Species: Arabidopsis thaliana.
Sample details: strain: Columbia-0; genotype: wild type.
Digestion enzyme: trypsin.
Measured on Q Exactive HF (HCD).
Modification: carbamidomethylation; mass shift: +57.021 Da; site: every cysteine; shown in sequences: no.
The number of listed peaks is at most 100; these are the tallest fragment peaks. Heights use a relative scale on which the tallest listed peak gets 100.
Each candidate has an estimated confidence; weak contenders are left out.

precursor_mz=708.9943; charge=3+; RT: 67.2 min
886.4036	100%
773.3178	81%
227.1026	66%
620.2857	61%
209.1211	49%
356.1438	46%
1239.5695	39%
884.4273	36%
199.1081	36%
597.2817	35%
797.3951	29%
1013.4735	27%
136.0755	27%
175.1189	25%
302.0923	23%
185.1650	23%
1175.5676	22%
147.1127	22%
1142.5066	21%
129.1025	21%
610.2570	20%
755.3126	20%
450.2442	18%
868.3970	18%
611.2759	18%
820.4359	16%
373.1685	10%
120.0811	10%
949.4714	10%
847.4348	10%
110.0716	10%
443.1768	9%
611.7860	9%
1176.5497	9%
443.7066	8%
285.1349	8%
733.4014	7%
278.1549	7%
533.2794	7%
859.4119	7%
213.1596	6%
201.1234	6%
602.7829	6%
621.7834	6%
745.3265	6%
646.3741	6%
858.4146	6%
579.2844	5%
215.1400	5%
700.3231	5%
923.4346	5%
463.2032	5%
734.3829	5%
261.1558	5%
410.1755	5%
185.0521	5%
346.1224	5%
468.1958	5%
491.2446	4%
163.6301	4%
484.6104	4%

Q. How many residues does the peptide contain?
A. 19 residues in total.

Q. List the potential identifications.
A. {"GGGHTAEYLPEESSIM[+15.9949]FQR": "confident"}

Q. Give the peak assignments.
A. imm. H 110.0716, imm. F 120.0811, imm. Y 136.0755, y1 175.1189, int PE-CO 199.1081, int SI 201.1234, int PE 227.1026, int EES 346.1224, int PEE 356.1438, b5 410.1755, int PEES 443.1768, b9^2 443.7066, y3 450.2442, b6-H2O 463.2032, y4-CH4SO 533.2794, y4 597.2817, b7 610.2570, y10-H2O^2 611.2759, y10^2 620.2857, y6-CH4SO 733.4014, a8 745.3265, b8-H2O 755.3126, b8 773.3178, y6 797.3951, a9 858.4146, b9-H2O 868.3970, y7 884.4273, b9 886.4036, y8-CH4SO 949.4714, y8 1013.4735, y9 1142.5066, y10-CH4SO 1175.5676, y10 1239.5695